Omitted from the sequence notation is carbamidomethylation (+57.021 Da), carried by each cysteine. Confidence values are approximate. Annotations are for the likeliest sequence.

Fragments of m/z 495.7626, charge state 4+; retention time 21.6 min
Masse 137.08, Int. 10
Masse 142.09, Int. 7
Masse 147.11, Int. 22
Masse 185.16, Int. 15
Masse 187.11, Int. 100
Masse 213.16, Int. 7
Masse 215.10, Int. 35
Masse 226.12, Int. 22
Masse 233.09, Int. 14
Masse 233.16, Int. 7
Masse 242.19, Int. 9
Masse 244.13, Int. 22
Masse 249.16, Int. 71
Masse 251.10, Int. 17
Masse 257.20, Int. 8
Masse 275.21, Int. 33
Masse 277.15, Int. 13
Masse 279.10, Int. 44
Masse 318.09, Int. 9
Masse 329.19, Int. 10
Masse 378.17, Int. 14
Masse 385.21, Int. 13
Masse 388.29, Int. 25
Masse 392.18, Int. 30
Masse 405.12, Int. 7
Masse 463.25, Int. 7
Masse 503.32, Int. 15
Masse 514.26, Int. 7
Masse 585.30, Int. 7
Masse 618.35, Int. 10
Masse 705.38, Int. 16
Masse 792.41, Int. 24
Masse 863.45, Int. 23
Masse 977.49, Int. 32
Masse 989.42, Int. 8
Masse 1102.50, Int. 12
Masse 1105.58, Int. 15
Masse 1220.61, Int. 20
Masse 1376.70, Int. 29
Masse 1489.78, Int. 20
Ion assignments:
y1 147.11
int VL-CO 185.16
int DV-CO 187.11
int VL 213.16
int DV 215.10
int IK 242.19
int DK 244.13
a2 249.16
int YD-CO 251.10
y2-H2O 257.20
y2 275.21
b2 277.15
int YD 279.10
int SDD 318.09
int YDV 378.17
int DVLG 385.21
y3 388.29
b3 392.18
int SSDD 405.12
y4 503.32
y5 618.35
y6 705.38
y7 792.41
y8 863.45
y9 977.49
y10 1105.58
y11 1220.61
y13 1376.70
y14 1489.78
Rank 1: LYDVLGVDKNASSDDIKK
How sure: 99%
Mods: none
Chemical formula: C86H142N22O31
Matched intensity: 86%
Cleavages seen: 15 of 17
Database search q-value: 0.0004
From protein: DnaJ protein, putative (PF3D7_0629200, C6KTC7)
Protein positions: 48-65
Taxon: Plasmodium falciparum
Precursor neutral mass: 1979.021 Da
Residues the ladder does not order: L1-Y2, G6-V7

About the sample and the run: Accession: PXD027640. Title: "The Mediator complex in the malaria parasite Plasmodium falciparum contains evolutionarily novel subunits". The analysed material came from Plasmodium falciparum 3D7. Protease: trypsin. Mass spectrometer: Q Exactive.